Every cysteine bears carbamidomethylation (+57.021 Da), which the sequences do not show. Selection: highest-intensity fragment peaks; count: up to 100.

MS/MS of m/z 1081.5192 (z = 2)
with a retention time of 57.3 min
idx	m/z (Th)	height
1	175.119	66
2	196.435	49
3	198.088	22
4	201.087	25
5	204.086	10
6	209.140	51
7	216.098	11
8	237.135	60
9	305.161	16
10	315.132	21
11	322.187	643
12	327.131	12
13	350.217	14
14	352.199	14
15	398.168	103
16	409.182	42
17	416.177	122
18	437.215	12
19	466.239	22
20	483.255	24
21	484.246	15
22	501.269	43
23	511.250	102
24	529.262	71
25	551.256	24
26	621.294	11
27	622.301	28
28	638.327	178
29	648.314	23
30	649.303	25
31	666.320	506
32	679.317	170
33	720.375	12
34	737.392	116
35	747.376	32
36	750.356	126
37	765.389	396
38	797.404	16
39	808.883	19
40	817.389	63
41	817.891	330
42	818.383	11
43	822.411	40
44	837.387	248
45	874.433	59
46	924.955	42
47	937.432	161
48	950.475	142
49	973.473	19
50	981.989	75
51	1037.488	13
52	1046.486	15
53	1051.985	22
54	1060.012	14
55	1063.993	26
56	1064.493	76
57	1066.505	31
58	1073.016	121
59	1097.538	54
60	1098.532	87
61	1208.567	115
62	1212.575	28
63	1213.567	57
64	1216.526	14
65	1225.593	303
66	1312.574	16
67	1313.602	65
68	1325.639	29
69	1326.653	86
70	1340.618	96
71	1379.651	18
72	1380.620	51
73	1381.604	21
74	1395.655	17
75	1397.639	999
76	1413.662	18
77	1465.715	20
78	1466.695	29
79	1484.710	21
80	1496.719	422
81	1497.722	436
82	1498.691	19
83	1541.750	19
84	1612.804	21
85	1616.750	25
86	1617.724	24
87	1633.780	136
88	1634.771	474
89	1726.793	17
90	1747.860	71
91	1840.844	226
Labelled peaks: 1397.639 y13; 322.187 y2; 666.320 b6; 1497.722 y14 13C; 1496.719 y14; 765.389 b7; 1225.593 y11; 837.387 y8; 1840.844 b18; 638.327 a6; 679.317 y6; 937.432 b9; 950.475 y9; 1633.780 y15; 750.356 y7; 416.177 b4; 1073.016 parent-NH3^2; 737.392 a7; 1208.567 y11-NH3; 398.168 b4-H2O; 511.250 b5-H2O; 1340.618 y12; 529.262 b5; 175.119 y1; 817.389 y15^2; 237.135 int(HV); 1097.538 y10; 209.140 int(HV-CO); 1380.620 y13-NH3; 501.269 a5; 409.182 int(HVGD); 822.411 b8; 747.376 b7-H2O; 1466.695 b14-NH3; 1325.639 b12; 1212.575 b11; 622.301 y5; 1616.750 y15-NH3; 201.087 b2; 649.303 b6-NH3; 551.256 y4; 648.314 b6-H2O; 198.088 int(NT-H2O); 466.239 int(NTLH); 315.132 b3; 1465.715 b14-H2O; 808.883 y15-NH3^2; 1379.651 y13-H2O; 1395.655 b13-NH3; 305.161 y2-NH3; 350.217 int(LHV); 352.199 int(TLH); 1037.488 y19-NH3^2; 437.215 y3; 216.098 int(NT)
Assignment: AENTLHVGDQFLSAGANDFR
Probability correct: 0.99
Not ruled out: none found
Chemical formula: C93H140N28O32
Theoretical neutral mass: 2161.0188 Da
Share of listed intensity explained: 78%
Backbone bonds with an ion: 18 of 19
Residues the ladder does not order: A1-E2

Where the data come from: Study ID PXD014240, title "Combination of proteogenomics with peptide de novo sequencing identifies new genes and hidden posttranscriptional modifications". Sample origin: Sordaria macrospora. Recorded for this sample: strain: R19027 (wild type); genotype: wild type; genome: PRJNA391581; material: mycelium; time: 7 days; medium: BMM liquid medium; method: trypsin digestion, pH 8. The peptides come from proteins digested with trypsin.